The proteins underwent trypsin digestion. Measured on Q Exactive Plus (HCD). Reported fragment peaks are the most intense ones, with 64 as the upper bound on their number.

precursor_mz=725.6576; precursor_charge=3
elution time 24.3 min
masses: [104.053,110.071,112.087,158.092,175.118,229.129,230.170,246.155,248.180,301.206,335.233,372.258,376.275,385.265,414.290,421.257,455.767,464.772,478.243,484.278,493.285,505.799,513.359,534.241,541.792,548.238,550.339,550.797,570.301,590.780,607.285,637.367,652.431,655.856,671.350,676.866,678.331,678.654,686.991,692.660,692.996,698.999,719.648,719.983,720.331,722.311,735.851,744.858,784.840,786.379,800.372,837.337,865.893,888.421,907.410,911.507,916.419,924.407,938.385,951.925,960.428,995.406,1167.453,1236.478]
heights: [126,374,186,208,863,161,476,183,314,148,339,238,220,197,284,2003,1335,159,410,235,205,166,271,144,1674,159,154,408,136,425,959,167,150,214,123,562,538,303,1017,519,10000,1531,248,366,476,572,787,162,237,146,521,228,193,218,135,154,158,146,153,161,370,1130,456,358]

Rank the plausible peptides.
* (tmt)-ALVRGDS(ph)GDGTDDEMTAR, probability 99%

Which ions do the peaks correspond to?
104.05 immonium M; 112.09 immonium R-NH3; 158.09 y1-NH3; 175.12 y1; 229.13 y2-NH3; 230.17 intact tag; 246.16 y2; 301.21 b1; 335.23 b4^2; 414.29 b2; 421.26 b6^2; 455.77 b7-H3PO4^2; 478.24 y4; 484.28 b8-H3PO4^2; 513.36 b3; 541.79 b9-H3PO4^2; 570.30 b10-H3PO4^2; 590.78 b9^2; 607.29 y5; 652.43 b4-NH3; 693.00 prec-H3PO4^3; 719.65 prec-H2O^3; 719.98 prec-NH3^3; 722.31 y6; 735.85 b13-H3PO4^2; 784.84 b13^2; 800.37 b14-H3PO4^2; 837.34 y7; 865.89 b15-H3PO4^2; 916.42 b16-H3PO4^2; 938.39 y8; 995.41 y9; 1167.45 y11; 1236.48 y12-H3PO4

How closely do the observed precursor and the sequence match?
The theoretical m/z is 725.6577, which gives an error of -0.2 ppm.

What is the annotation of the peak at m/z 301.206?
The signal at m/z 301.206 corresponds to b1, namely the first residue (A), charge 1+.

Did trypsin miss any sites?
1 altogether: after R4.

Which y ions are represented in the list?
y1, y2, y4, y5, y6, y7, y8, y9 and y11.